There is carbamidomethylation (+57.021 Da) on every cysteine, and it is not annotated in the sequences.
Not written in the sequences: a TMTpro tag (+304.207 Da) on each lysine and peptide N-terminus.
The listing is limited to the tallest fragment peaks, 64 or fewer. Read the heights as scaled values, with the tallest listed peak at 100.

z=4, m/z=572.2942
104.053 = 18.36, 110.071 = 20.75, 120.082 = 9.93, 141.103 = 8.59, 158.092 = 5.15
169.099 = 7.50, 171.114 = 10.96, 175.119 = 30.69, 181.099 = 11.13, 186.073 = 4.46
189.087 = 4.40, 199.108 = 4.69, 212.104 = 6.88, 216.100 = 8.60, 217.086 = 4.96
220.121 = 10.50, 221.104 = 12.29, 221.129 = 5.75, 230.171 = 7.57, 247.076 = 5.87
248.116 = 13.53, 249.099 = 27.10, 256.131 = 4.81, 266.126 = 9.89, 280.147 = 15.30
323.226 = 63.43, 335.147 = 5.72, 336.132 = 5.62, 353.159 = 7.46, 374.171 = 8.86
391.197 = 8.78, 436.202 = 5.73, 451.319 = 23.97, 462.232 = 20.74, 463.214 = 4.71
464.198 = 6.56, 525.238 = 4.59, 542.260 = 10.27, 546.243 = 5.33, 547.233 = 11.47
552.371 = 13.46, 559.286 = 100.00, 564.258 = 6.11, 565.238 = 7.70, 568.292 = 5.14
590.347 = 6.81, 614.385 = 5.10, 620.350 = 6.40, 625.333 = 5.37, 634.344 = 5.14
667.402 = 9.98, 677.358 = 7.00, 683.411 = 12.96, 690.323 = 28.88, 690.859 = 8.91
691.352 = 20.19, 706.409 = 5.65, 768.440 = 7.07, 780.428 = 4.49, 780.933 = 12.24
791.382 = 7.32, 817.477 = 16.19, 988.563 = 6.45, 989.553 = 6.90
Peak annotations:
immonium M	104.053
immonium H	110.071
internal-PA-CO	141.103
y(1)-NH3	158.092
internal-PA	169.099
internal-TP-CO	171.114
y(1)	175.119
internal-TP-H2O	181.099
internal-ST	189.087
internal-TP	199.108
internal-NP	212.104
internal-SQ	216.100
internal-PAS	256.131
y(5)++	280.147
internal-HSQ-H2O	335.147
internal-HSQ	353.159
y(3)-NH3	374.171
y(3)	391.197
y(8)-NH3++	436.202
y(4)	462.232
y(5)-NH3	542.260
y(5)	559.286
y(6)	690.323
b(10)-H2O++	690.859
b(10)-NH3++	691.352
y(7)	791.382
Rank 1: QHSQTPSTLNPTMPASER
Confidence: 90%
Mods: only the fixed ones
Elemental formula: C89[13C]7H157N27[15N]2O33S
Explained intensity: 50%
Source protein: Ras/Rap GTPase-activating protein SynGAP (Syngap1, F6SEU4)
Organism: Mus musculus

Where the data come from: Biological source: Mus musculus. The sample: material: medial prefrontal cortex. Enzyme: trypsin. MS/MS acquired on Orbitrap Fusion Lumos.